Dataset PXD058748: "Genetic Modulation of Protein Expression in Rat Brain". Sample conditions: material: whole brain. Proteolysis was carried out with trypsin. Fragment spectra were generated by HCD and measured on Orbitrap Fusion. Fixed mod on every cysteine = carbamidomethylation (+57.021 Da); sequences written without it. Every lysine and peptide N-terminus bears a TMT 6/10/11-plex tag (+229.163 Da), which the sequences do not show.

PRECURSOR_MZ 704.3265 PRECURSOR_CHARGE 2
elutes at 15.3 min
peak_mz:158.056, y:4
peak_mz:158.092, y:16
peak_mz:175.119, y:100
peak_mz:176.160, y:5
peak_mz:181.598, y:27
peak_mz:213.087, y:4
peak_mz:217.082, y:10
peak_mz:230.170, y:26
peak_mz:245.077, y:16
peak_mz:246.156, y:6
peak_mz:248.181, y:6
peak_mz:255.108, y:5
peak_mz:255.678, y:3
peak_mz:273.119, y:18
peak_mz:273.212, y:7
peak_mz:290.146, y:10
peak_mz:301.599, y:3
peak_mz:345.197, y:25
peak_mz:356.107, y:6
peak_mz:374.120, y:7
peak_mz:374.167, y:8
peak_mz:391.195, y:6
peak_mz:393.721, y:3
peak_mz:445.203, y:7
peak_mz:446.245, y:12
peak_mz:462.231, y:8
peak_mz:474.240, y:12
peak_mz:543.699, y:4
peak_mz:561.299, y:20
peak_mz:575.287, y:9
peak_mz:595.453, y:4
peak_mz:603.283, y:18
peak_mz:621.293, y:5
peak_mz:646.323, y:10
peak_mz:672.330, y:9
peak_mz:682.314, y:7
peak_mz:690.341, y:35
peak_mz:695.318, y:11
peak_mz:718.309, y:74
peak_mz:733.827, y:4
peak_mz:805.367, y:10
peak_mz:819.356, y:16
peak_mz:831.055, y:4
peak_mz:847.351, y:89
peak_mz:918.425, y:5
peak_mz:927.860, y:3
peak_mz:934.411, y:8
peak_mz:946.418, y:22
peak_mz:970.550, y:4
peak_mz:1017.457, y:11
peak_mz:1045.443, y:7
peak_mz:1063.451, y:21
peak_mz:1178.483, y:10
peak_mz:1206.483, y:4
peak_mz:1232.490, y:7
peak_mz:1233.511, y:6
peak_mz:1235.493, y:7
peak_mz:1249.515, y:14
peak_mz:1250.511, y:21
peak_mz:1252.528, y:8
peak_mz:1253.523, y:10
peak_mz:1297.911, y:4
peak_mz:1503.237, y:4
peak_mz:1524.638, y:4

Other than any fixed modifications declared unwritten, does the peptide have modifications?
None.

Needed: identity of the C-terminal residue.
Arginine, R.

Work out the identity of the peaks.
175.119: y1
847.351: b5
718.309: b4
690.341: y6
230.170: intact tag
345.197: b1
946.418: b6
1063.451: y9
561.299: y5
603.283: b3
273.119: y2-NH3
245.077: ED internal
819.356: a5
158.092: y1-NH3
446.245: a2
474.240: b2
1017.457: b7
695.318: parent-H2O++
217.082: TD internal
290.146: y2
805.367: y7
575.287: a3
672.330: y6-H2O
374.167: y3-NH3
934.411: y8
462.231: y4
1045.443: y9-H2O
374.120: EED internal
445.203: y4-NH3
391.195: y3
356.107: EED-H2O internal
918.425: a6

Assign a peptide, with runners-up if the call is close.
* DEEDEVATDR - 0.99

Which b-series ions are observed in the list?
b1, b2, b3, b4, b5, b6 and b7.